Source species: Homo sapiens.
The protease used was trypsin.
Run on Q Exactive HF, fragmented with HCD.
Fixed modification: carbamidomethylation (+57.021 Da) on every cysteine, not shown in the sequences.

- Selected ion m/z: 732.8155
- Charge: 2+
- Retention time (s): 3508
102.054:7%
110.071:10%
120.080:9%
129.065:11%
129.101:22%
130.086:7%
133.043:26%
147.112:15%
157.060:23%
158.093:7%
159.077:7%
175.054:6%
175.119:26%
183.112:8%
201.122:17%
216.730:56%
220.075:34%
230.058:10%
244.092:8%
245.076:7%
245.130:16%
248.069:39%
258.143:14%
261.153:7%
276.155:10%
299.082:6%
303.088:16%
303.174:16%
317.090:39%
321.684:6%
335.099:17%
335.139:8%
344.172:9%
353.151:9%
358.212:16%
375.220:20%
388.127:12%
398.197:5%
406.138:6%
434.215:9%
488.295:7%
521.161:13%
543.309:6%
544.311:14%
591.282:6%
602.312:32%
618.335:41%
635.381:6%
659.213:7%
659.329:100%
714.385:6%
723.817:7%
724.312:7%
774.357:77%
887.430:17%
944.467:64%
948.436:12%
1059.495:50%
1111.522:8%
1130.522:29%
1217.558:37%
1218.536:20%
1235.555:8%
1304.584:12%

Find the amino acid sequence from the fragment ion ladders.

A neutral mass of 1463.616 Da follows from the precursor at m/z 732.8155 with charge 2+.

From the C-terminus, the y series, with water plus one proton (19.018) as its origin:
y1 175.119: +156.101 = R
y ion 303.174: +128.055 = perhaps Q, or A + G (order unknown)
y ion 434.215: +131.041 = M
y ion 602.312: +168.097 = perhaps A + P (order unknown)
y ion 659.329: +57.017 = G
y ion 774.357: +115.028 = D
y ion 887.430: +113.073 = L/I
y ion 944.467: +57.037 = G
y ion 1059.495: +115.028 = D
y ion 1130.522: +71.027 = A
y ion 1217.558: +87.036 = S
y ion 1304.584: +87.026 = S
Spacing between the final y ion and MH+: 160.04 = C(+57.02)

Start at 1.007 (a proton) and follow the b series from the N-terminus:
b2 248.069: +247.062 = perhaps C(+57.02) + S (order unknown)
b3 335.099: +87.030 = S
b4 406.138: +71.039 = A
b5 521.161: +115.023 = D

Result: CSSADGLDG(168.097 Da)M(128.055 Da)R, incomplete where a mass is shown. L is written for L/I.

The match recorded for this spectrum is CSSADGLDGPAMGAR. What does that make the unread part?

PA accounts for the 168.097 gap (calc. 168.090).
GA accounts for the 128.055 gap (calc. 128.059).
The whole peptide comes to 1463.613 Da, against 1463.616 measured.

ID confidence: confident, 99%
Labelled peaks: 129.065: int(GA) | 133.043: a1 | 158.093: y1-17 | 159.077: int(SA) | 175.119: y1 | 220.075: a2 | 230.058: b2-18 | 244.092: int(ADG) | 248.069: b2 | 303.174: y3 | 317.090: b3-18 | 335.099: b3 | 388.127: b4-18 | 406.138: b4 | 434.215: y4 | 521.161: b5 | 602.312: y6 | 659.329: y7 | 723.817: prec-18(2+) | 724.312: prec-17(2+) | 774.357: y8 | 887.430: y9 | 944.467: y10 | 1059.495: y11 | 1130.522: y12 | 1217.558: y13 | 1304.584: y14